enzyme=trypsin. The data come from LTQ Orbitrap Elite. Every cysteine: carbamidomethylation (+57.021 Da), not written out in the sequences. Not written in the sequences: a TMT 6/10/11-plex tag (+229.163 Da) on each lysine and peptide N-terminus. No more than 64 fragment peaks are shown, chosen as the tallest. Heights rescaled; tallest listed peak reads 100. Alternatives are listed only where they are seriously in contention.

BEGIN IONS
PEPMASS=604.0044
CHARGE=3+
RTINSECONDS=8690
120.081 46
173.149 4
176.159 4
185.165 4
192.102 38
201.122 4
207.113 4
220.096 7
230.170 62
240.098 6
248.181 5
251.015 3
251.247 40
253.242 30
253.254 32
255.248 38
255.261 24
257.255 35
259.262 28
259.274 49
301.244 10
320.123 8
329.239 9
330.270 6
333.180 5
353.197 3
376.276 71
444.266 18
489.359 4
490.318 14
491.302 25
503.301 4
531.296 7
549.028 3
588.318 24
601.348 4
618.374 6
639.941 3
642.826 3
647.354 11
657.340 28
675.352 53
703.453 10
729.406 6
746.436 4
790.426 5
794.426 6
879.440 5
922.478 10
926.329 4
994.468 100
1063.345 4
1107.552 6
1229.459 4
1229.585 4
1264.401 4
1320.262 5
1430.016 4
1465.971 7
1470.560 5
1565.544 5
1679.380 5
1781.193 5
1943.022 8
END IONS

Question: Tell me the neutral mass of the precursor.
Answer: 1808.991 Da. Working: subtract the proton mass 1.00728 from the m/z, then multiply by 3.

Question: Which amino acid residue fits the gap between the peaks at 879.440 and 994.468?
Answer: The match is aspartate (D): gap 115.028, residue mass 115.027.

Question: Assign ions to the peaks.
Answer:
120.081	F immonium
230.170	intact tag
301.244	a1
320.123	FGD internal
329.239	b1
376.276	y1
444.266	b2
491.302	y2
503.301	a3
531.296	b3
588.318	b4
647.354	a5
657.340	b5-H2O
675.352	b5
703.453	y4
879.440	b7
994.468	b8
1107.552	b9

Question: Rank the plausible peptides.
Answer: VDSGSFGDLVIDK
Probability: 99%
Could also be: none close

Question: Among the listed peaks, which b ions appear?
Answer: b1, b2, b3, b4, b5, b7, b8 and b9.

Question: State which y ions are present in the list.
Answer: y1, y2 and y4.

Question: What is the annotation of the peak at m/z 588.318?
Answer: The peak at m/z 588.318 comes from b4, that is, the first 4 residues (VDSG), charge 1+.

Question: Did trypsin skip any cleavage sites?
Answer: No missed sites.